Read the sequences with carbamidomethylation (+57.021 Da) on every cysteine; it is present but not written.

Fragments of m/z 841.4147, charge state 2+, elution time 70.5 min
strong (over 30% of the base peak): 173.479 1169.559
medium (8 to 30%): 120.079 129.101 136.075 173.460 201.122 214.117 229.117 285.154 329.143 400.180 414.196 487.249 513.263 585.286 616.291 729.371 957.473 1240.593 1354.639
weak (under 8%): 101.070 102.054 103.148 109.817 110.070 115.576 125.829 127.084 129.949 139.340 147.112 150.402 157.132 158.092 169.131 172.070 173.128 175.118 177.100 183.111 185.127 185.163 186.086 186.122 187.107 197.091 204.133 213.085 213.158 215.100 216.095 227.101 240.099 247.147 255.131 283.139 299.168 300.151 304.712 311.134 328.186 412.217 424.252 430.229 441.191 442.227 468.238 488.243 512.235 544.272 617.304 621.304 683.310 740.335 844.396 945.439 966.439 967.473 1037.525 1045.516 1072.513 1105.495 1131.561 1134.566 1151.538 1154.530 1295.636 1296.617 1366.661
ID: IDVNAPDLDIEGPEGK [50%]; alternatively IDVNAPDLDLEGPEGK [50%]
Observed mass: 1680.815 Da
Peak assignments (top candidate): y11 (1169.56), b2 (229.12), y5 (487.25), internal-DVNA (400.18), y6 (616.29), y12 (1240.59), y13 (1354.64), b5 (513.26), internal-DVN (329.14), y9 (957.47), y8-17^2 (414.20), internal-VN (214.12), internal-VNA (285.15), y1-18 (129.10), y11^2 (585.29), a2 (201.12), y7 (729.37), y8 (844.40), b4 (442.23), y10 (1072.51), y4 (430.23), internal-PE (227.10), y11-18 (1151.54), y2 (204.13), b3 (328.19), internal-NA-28 (158.09), y1 (147.11), internal-NA (186.09), internal-PD (213.09), y4-18 (412.22), internal-DV (215.10), internal-IEG (300.15), y2-17 (187.11), internal-NAP (283.14), y2-18 (186.12), Imm-E (102.05)

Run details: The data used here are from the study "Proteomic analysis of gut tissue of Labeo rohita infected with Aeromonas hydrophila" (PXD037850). The biological source of the sample is Labeo rohita. Experimental condition: material: intestine tissue; treatment: vehicle (PBS injection); time: 48 hours post infection. enzyme=trypsin. Run on Orbitrap Fusion, fragmented with HCD.